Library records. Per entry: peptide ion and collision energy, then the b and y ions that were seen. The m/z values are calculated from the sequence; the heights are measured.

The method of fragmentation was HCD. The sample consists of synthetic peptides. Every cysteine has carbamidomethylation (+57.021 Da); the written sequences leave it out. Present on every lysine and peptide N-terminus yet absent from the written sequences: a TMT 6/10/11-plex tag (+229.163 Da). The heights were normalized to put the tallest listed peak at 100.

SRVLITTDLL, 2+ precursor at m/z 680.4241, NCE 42
132.1019 6 y1
245.1860 6 y2
317.2022 2 b1
399.7736 6 b5^2+
450.2974 6 b6^2+
473.3033 5 b2
500.8213 8 b7^2+
558.3347 100 b8^2+
572.3718 2 b3
614.8768 4 b9^2+
685.4558 5 b4
798.5399 4 b5
887.5448 1 y8
899.5876 2 b6
1000.6353 2 b7
1115.6622 18 b8

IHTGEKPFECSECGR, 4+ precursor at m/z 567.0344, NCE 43
175.1190 30 y1
232.1404 12 y2
240.6602 33 b2^2+
291.1841 10 b3^2+
319.6948 15 b4^2+
343.2543 100 b1
375.5658 6 b6^3+
384.2161 10 b5^2+
392.1711 31 y3
407.9167 1 b7^3+
480.3132 44 b2
521.2137 14 y4
562.8450 11 b6^2+
581.3608 5 b3
608.2457 26 y5
638.3823 7 b4
749.4269 3 b9^2+
749.8527 2 y10^2+
767.4249 11 b5
768.2763 23 y6
897.3189 10 y7
1044.3873 8 y8
1141.4401 7 y9

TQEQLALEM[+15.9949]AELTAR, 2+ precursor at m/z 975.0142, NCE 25
175.1190 25 y1
331.2179 50 b1
459.2765 25 b2
460.2878 50 y4
588.3190 50 b3
716.3776 50 b4
829.4617 50 b5
900.4988 100 b6
1013.5829 50 b7
1120.5667 25 y10
1142.6255 50 b8
1361.7094 25 y12

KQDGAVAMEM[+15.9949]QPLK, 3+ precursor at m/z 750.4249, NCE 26
293.7099 12 y3^2+
376.2757 20 y1
415.7604 44 b3^2+
431.2569 4 y5^2+
479.7897 8 b5^2+
489.3598 8 y2
529.3240 28 b6^2+
564.8425 44 b7^2+
586.4125 100 y3
630.3627 24 b8^2+
694.8840 48 b9^2+
714.4711 12 y4
715.4867 4 b2
768.4017 36 b10^2+
831.9233 4 y13^2+
832.4310 72 b11^2+
861.5065 12 y5
937.4995 12 b13^2+
958.5722 4 b5
990.5491 8 y6
1057.6406 12 b6
1121.5896 4 y7
1128.6777 8 b7
1192.6267 4 y8
1388.7609 8 b9
1419.7538 8 y11

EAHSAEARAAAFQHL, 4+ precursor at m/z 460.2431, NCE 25
132.1019 9 y1
269.1608 36 y2
284.1581 72 b3^2+
327.6741 33 b4^2+
359.2128 22 b1
361.1911 6 b8^3+
363.1926 6 b5^2+
379.2032 3 y7^2+
427.7139 89 b6^2+
430.2499 47 b2
432.2282 53 b11^3+
470.2408 3 y13^3+
481.2510 22 b12^3+
492.7723 28 y9^2+
493.9199 14 y14^3+
523.9372 69 b13^3+
544.2878 5 y4
557.2936 30 y10^2+
567.3088 12 b3
569.6235 20 b14^3+
592.8122 41 y11^2+
615.3250 5 y5
636.3282 100 y12^2+
647.8387 30 b11^2+
721.3729 62 b12^2+
785.4022 41 b13^2+

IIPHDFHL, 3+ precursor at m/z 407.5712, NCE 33
132.1019 10 y1
269.1608 20 y2
334.6612 5 y5^2+
343.2543 69 b1
345.7286 16 b4^2+
383.1876 6 y6^2+
403.2421 73 b5^2+
416.2292 8 y3
456.3383 100 b2
476.7763 8 b6^2+
545.3058 2 b7^2+
553.3911 5 b3
668.3151 8 y5
690.4500 2 b4
765.3679 3 y6
805.4769 7 b5
952.5453 4 b6

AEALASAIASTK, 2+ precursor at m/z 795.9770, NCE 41
301.2073 39 b1
376.2757 42 y1
430.2499 90 b2
477.3234 28 y2
501.2870 100 b3
564.3555 43 y3
614.3711 73 b4
635.3926 48 y4
685.4082 53 b5
748.4766 20 y5
772.4402 46 b6
819.5137 15 y6
843.4774 38 b7
906.5458 22 y7
956.5614 23 b8
977.5829 21 y8
1027.5985 13 b9
1090.6670 7 y9
1114.6306 4 b10
1161.7041 7 y10
1290.7467 3 y11

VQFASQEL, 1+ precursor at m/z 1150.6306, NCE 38
132.1019 2 y1
329.2386 70 b1
457.2972 100 b2
604.3656 53 b3
675.4027 31 b4
762.4348 18 b5
890.4933 11 b6
1019.5359 3 b7

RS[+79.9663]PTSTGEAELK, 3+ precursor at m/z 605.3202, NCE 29
193.6393 4 b1^2+
277.1385 38 b2^2+
376.2757 92 y1
386.2713 5 b1
419.7047 8 b5^2+
470.2285 5 b6^2+
489.3598 85 y2
498.7393 12 b7^2+
553.2697 7 b2
563.2606 100 b8^2+
598.7791 57 b9^2+
618.4024 70 y3
631.3455 78 y10^2+
663.3004 58 b10^2+
689.4395 67 y4
719.8425 17 b11^2+
818.4821 14 y5
875.5035 29 y6
976.5513 23 y7
1063.5833 16 y8
1261.6837 8 y10

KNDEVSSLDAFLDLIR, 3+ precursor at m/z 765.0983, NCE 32
175.1190 24 y1
288.2030 3 y2
294.2177 5 b1^2+
351.2392 4 b2^2+
401.2871 49 y3
408.7526 100 b3^2+
473.2739 56 b4^2+
516.3140 7 y4
522.8081 40 b5^2+
566.3242 26 b6^2+
587.4281 2 b1
609.8401 29 b7^2+
629.3981 8 y5
666.3822 17 b8^2+
723.8957 79 b9^2+
759.4142 82 b10^2+
776.4665 11 y6
816.4980 3 b3
832.9484 17 b11^2+
847.5036 37 y7
889.4905 6 b12^2+
945.5406 4 b4
947.0039 38 b13^2+
962.5306 20 y8
1003.5460 5 b14^2+
1044.6090 3 b5
1060.0880 7 b15^2+
1075.6146 7 y9
1131.6410 1 b6
1162.6466 9 y10
1218.6731 1 b7
1249.6787 18 y11
1348.7471 6 y12
1477.7897 12 y13

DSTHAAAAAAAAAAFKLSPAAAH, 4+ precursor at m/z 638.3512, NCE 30
156.0768 83 y1
227.1139 14 y2
298.1510 4 y3
335.6715 46 b4^2+
345.1971 5 b1
371.1901 61 b5^2+
406.7086 76 b6^2+
432.2292 3 b2
442.2272 100 b7^2+
466.2408 21 y5
477.7458 92 b8^2+
512.3110 5 y8^2+
513.2643 73 b9^2+
533.2769 8 b3
548.7828 58 b10^2+
553.2729 8 y6
584.3014 38 b11^2+
585.8453 8 y9^2+
619.8200 25 b12^2+
621.3638 15 y10^2+
627.6896 3 y19^3+
629.0159 3 b16^3+
655.3386 13 b13^2+
656.8824 30 y11^2+
666.3569 5 y7
670.3358 7 b4
690.8571 7 b14^2+
692.4009 34 y12^2+
727.9195 34 y13^2+
763.4380 40 y14^2+
798.9566 30 y15^2+
799.1093 4 b22^3+
834.4752 23 y16^2+
869.9937 15 y17^2+
905.5123 11 y18^2+
941.0308 4 y19^2+
1023.6149 3 y8

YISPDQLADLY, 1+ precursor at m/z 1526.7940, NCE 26
393.2336 9 b1
506.3176 22 b2
593.3496 33 b3
805.4293 58 b5
933.4879 24 b6
934.4517 14 y8
1021.4836 11 y9
1046.5720 41 b7
1117.6091 36 b8
1134.5677 5 y10
1232.6360 100 b9
1345.7201 70 b10

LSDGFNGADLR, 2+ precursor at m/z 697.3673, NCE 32
175.1190 12 y1
288.2030 100 y2
343.2543 10 b1
403.2299 1 y3
430.2863 4 b2
531.2885 2 y5
545.3132 27 b3
602.3347 4 b4
645.3315 2 y6
749.4031 7 b5
849.4213 24 y8
863.4460 5 b6
920.4675 3 b7
964.4483 2 y9
991.5046 5 b8
1051.4803 11 y10
1106.5316 58 b9
1219.6156 4 b10

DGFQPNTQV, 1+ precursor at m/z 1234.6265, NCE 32
246.1448 2 y2
345.1971 12 b1
347.1925 2 y3
402.2186 8 b2
549.2870 36 b3
558.2882 13 y5
677.3456 100 b4
686.3468 2 y6
774.3984 4 b5
888.4413 16 b6
989.4890 9 b7
1117.5476 10 b8